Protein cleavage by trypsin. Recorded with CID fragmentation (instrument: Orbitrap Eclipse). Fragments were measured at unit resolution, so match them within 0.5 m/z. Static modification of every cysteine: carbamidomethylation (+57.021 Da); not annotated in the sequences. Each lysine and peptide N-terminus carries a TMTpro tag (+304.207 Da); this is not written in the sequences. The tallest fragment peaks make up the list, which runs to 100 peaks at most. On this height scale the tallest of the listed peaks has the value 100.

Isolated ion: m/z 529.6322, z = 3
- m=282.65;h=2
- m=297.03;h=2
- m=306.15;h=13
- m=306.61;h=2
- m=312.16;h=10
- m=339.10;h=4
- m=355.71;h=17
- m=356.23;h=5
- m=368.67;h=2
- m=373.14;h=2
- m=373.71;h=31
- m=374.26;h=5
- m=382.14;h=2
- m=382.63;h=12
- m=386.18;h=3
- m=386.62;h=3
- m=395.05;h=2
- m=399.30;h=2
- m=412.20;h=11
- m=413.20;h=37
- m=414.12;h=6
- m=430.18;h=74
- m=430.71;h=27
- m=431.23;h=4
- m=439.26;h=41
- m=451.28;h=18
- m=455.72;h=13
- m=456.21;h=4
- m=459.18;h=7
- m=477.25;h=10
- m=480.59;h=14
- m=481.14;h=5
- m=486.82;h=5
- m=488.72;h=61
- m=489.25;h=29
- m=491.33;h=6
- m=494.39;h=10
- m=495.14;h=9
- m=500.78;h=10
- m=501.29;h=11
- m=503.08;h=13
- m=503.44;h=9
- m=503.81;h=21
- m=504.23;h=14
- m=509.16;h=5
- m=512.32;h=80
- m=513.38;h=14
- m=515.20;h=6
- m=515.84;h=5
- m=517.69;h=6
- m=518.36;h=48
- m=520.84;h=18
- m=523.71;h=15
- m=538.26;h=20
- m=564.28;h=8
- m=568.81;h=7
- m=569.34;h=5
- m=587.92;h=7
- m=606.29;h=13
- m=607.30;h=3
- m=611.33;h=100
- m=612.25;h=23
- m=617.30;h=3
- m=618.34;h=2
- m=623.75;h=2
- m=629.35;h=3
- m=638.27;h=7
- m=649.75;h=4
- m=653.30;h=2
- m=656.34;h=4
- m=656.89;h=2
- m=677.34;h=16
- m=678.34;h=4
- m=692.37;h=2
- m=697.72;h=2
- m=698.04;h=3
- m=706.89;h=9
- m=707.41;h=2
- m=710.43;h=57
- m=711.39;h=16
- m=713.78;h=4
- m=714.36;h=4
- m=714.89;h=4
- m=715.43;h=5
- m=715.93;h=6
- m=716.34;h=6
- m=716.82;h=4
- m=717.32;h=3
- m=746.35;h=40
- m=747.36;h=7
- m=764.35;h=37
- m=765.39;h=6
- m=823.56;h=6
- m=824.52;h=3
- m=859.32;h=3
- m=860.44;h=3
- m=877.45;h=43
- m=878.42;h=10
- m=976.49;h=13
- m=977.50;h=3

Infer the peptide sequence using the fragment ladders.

The precursor is at m/z 529.6322, its charge is 3+, and its neutral mass is 1585.875 Da.

y-ion ladder, read starting at the C-terminus, from H2O plus a proton (19.018):
y2 312.16: +293.14 = a gap that may be H + R (this step gives no order)
y3 413.20: +101.04 = T
y4 512.32: +99.12 = V
y5 611.33: +99.01 = V
y6 710.43: +99.10 = V
y7 823.56: +113.13 = L/I
Taking the last y ion from MH+ leaves 763.32 = residues left unassigned

b series, N-terminal residue first, counted from a proton (1.007):
b2 477.25: +476.24 = a gap that may be A + T, or D + G, after taking off the terminal +304.21 (this step gives no order)
b3 606.29: +129.04 = E
b4 677.34: +71.05 = A
b5 764.35: +87.01 = S
b6 877.45: +113.10 = L/I
b7 976.49: +99.04 = V

Together the steps give [476.24 Da]EASLVVVT[293.14 Da], with each open stretch written as its mass. Leu and Ile weigh the same, so both are written L.

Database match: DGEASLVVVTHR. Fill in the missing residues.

The gap of 476.24 is [TMTpro]-DG, calculated 476.256.
The gap of 293.14 is HR, calculated 293.160.
The whole peptide comes to 1585.875 Da, against 1585.875 measured.

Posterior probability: 99%
Interpreted peaks: 306.15 (y5^2), 312.16 (y2), 355.71 (y6^2), 412.20 (y7^2), 413.20 (y3), 414.12 (y3 isotope), 430.18 (b6-18^2), 439.26 (b6^2), 455.72 (y8^2), 477.25 (b2), 488.72 (b7^2), 491.33 (y9^2), 512.32 (y4), 513.38 (y4 isotope), 523.71 (parent-18^3), 538.26 (b8^2), 606.29 (b3), 607.30 (b3 isotope), 611.33 (y5), 612.25 (y5 isotope), 677.34 (b4), 678.34 (b4 isotope), 706.89 (b11^2), 710.43 (y6), 711.39 (y6 isotope), 746.35 (b5-18), 747.36 (b5-18 isotope), 764.35 (b5), 765.39 (b5 isotope), 823.56 (y7), 824.52 (y7 isotope), 877.45 (b6), 878.42 (b6 isotope), 976.49 (b7), 977.50 (b7 isotope)